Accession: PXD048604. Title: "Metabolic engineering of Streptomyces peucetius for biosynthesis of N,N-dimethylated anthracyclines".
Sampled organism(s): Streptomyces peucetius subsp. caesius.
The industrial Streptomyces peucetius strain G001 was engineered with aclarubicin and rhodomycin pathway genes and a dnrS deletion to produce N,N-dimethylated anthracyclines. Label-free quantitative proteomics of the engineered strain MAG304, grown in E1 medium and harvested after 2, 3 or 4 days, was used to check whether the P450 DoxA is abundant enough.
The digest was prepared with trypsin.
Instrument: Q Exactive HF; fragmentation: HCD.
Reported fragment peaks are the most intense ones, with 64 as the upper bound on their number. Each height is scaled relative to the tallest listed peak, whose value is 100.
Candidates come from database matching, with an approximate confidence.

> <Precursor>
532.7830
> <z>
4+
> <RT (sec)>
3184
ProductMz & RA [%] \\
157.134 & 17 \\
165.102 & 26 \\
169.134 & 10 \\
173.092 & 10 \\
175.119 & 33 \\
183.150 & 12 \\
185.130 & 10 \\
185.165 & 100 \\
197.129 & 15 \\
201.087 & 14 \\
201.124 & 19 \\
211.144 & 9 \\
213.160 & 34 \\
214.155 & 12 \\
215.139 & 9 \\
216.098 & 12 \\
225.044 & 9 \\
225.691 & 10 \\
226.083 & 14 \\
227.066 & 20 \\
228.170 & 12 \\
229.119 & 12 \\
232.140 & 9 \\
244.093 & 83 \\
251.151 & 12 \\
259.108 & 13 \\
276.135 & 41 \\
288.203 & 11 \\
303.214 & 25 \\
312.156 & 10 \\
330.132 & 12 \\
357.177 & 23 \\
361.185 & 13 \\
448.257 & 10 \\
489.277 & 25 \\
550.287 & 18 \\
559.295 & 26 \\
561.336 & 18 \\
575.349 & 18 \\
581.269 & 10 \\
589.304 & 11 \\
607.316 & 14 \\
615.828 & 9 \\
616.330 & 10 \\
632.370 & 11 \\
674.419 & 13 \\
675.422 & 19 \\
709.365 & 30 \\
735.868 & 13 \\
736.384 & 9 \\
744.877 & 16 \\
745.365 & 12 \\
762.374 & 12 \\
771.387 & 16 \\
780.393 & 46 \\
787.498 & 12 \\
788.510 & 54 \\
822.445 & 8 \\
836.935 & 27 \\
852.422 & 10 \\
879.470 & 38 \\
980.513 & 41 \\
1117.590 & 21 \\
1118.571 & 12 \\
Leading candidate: VLDQLAEELHTGLGYADRK (99%)
Modifications: none | Formula: C93H150N26O31 | Mass error: +3.2 ppm | Share of listed intensity explained: 59% | Neutral mass: 2127.103 Da | Order not shown by the fragments: V1-L2, D3-Q4, G14-Y15, A16-D17, R18-K19
Fragment annotation:
- y2, 303.214
- y4, 489.277
- y6, 709.365
- y7, 822.445
- y8, 879.470
- y9, 980.513
- y10, 1117.590
- y10^2, 559.295
- y11^2, 615.828
- y13^2, 744.877
- y14^2, 780.393
- y15^2, 836.935
- b2, 213.160
- y10-H2O^2, 550.287
- y11-NH3^2, 607.316
- y13-H2O^2, 735.868
- y14-H2O^2, 771.387
- a2, 185.165
- internal LA-CO, 157.134
- internal AE-CO, 173.092
- internal LA, 185.130
- internal AE, 201.087
- internal LD-CO, 201.124
- internal DQ-CO, 216.098
- internal LD, 229.119
- internal DQ, 244.093
- internal LH, 251.151
- internal AEE, 330.132
- internal LDQ, 357.177
- y11^2 M+1, 616.330